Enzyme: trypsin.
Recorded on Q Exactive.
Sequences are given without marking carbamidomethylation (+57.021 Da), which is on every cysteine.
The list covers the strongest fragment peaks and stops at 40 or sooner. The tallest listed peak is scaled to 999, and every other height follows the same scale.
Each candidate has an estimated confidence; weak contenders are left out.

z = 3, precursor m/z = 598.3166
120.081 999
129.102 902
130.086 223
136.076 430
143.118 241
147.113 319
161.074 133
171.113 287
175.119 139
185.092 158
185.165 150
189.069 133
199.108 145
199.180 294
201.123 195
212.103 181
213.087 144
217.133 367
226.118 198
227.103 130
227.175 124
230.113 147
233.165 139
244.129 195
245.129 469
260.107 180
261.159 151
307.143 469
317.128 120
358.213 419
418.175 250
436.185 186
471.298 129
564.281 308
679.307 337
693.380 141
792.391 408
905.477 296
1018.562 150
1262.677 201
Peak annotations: y1 at 147.113, y2 at 307.143, y3 at 436.185, y4 at 564.281, y5 at 679.307, y6 at 792.391, y7 at 905.477, y8 at 1018.562, y10 at 1262.677, b2 at 171.113, y1-H2O at 129.102, y1-NH3 at 130.086, y3-H2O at 418.175, a2 at 143.118, internal-GM-CO at 161.074, internal-GM at 189.069, internal-TP at 199.108, internal-LI-CO at 199.180, internal-QT-H2O at 212.103, internal-PF-CO at 217.133, internal-LI at 227.175, internal-QT at 230.113, internal-FL-CO at 233.165, internal-DK at 244.129, internal-PF at 245.129, internal-MQ at 260.107, internal-FL at 261.159, internal-GMQ at 317.128, internal-PFL at 358.213, internal-PFLI at 471.298, imm(F) at 120.081
Rank 1: LGMQTPFLIIDKECK
Posterior probability: 99%
Calculated monoisotopic mass: 1791.9263 Da; Intensity explained: 84%; Backbone bonds with an ion: 10 of 14; Precursor neutral mass: 1791.928 Da; Residues whose order the peaks leave open: L1-G2, M3-T5, P6-F7